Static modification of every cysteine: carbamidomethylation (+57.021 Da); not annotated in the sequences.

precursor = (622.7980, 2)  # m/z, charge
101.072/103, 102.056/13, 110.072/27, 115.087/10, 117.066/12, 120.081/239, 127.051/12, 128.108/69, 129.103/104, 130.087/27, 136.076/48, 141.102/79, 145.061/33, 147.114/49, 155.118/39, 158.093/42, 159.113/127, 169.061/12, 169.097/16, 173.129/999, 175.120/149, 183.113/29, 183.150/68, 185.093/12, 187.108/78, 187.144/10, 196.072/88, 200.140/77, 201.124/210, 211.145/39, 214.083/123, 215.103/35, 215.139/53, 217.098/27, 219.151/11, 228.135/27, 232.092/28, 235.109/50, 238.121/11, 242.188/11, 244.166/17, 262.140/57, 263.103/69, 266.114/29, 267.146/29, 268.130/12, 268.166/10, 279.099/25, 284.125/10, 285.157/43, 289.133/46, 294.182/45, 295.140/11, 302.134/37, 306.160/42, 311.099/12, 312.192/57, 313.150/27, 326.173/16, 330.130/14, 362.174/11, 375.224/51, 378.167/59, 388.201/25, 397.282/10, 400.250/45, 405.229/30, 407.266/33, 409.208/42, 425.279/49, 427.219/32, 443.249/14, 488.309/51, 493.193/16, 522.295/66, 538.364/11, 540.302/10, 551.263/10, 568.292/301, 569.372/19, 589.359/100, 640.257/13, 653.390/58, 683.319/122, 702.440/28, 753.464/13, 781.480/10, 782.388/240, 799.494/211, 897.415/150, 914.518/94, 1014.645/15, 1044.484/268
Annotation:
y1 +R: 175.120
y2 +M: 306.160
y3 +V: 405.229
y4 +Y: 568.292
y5 +D: 683.319
y6 +V: 782.388
y7 +D: 897.415
y8 +F: 1044.484
b2 +TV: 201.124
y1-NH3: 158.093
y2-NH3: 289.133
y3-NH3: 388.201
y4-NH3: 551.263
b2-H2O: 183.113
a2: 173.129
internal-DV-CO: 187.108
internal-DV: 215.103
internal-FD-CO: 235.109
internal-FD: 263.103
internal-DY: 279.099
internal-DVD: 330.130
internal-VFD: 362.174
internal-VDY: 378.167
internal-DVDY: 493.193
immonium F: 120.081
immonium Y: 136.076
Sequence: TVFDVDYVMR (probable, 90%)
Modified residues: none
Elemental formula: C56H85N13O17S
Share of listed intensity explained: 55%
Bonds covered: 8 of 9
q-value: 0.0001
From protein: Carbamoyl phosphate synthase arginine-specific large chain, mitochondrial (arg-3, Q7SH52)
Location: 1109-1118

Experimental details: Sample species: Neurospora crassa. Recorded for this sample: strain: FGSC 2489; genotype: wild type; medium: Vogel's salts, pre-grown on 2% sucrose; treatment: D-xylose; dose: 2 mM; time: 2 minute. The digesting enzyme was trypsin. Spectra from Q Exactive.